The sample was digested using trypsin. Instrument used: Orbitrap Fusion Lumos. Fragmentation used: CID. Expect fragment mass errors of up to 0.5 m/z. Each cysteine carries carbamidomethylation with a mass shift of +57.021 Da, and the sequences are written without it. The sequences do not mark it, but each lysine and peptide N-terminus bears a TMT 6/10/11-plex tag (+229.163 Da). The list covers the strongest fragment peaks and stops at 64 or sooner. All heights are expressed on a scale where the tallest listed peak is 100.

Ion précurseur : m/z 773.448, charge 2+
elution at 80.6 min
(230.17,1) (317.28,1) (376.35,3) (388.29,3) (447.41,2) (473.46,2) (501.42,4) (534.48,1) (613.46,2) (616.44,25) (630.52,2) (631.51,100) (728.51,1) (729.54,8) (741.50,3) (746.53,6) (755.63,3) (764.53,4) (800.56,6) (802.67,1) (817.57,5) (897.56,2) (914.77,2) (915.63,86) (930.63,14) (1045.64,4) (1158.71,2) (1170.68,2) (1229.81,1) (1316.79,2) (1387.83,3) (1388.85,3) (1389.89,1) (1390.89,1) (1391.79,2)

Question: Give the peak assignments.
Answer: y1 376.35 | y2 447.41 | y3 534.48 | y4 631.51 | y5 746.53 | y6 817.57 | y7 930.63 | y8 1045.64 | y9 1158.71 | b1 317.28 | b2 388.29 | b3 501.42 | b4 616.44 | b5 729.54 | b7 915.63 | b10 1170.68 | y5-H2O 728.51 | b7-H2O 897.56 | a3 473.46 | precursor-H2O++ 764.53

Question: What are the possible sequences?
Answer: SALDLADPSAK
ID confidence: 0.99
Other possibilities: none close